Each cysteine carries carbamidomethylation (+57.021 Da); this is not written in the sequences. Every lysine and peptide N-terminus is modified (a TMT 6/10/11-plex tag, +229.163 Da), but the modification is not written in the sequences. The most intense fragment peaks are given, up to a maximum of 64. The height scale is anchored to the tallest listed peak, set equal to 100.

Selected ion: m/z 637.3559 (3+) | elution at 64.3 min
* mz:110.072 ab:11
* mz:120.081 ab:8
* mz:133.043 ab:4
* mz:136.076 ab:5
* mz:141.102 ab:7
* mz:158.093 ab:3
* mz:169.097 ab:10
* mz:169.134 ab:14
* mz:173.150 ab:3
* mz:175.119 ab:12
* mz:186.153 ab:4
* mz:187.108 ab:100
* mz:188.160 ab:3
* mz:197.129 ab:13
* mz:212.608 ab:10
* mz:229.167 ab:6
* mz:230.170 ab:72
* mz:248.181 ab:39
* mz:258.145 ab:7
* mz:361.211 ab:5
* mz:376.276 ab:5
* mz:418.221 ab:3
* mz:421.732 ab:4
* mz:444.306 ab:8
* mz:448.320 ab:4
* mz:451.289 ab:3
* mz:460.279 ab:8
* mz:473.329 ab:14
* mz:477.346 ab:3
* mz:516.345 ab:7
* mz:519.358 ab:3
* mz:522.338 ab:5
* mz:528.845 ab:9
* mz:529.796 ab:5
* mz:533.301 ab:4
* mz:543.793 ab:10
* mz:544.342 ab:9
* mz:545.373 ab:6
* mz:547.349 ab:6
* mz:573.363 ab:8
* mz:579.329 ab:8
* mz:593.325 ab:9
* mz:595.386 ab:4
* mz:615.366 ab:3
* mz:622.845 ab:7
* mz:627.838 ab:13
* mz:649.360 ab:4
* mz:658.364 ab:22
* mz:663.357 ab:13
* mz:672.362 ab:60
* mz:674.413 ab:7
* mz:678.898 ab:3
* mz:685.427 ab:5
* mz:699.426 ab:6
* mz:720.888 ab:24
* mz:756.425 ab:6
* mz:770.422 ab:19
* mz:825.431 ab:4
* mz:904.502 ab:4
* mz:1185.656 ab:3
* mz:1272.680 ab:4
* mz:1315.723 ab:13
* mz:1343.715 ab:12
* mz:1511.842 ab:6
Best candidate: TERPEPFVSAPVIAPA - 0.99
PTMs: only the fixed ones
Monoisotopic mass: 1909.0512 Da
Mass error: -2.8 ppm
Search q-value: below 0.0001
Stretches of unproven order: T1-E5, P6-F7, P15-A16
What each peak is: 187.108: y2; 230.170: cleaved tag; 672.362: b10 2+; 720.888: b11 2+; 770.422: b12 2+; 169.134: int(PV-CO); 627.838: b9-H2O 2+; 197.129: int(PV); 1315.723: a10; 663.357: b10-H2O 2+; 1343.715: b10; 169.097: y2-H2O; 543.793: b7 2+; 593.325: b8 2+; 120.081: imm. F; 258.145: y3; 825.431: b5-NH3; 1272.680: b9; 421.732: b5 2+; 1185.656: b8

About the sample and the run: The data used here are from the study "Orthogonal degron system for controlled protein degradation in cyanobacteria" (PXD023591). The sample was taken from Synechococcus elongatus PCC 7942 = FACHB-805. The study installs and optimizes an orthogonal degron system for inducible, controlled protein degradation in the cyanobacterium Synechococcus elongatus PCC 7942. Proteome-wide effects were assessed by TMT-labelled quantitative proteomics comparing uninduced cultures with cultures induced for 2 h and 4 h, three replicates each, all multiplexed in one run. Conditions of this sample: strain: PCC 7942; method: TMT labelling, nanoLC-MS/MS Q Exactive HF-X, HCD DDA; mixed conditions: uninduced, 2 h induced, 4 h induced degron system (3 replicates each). Digestion protease: trypsin.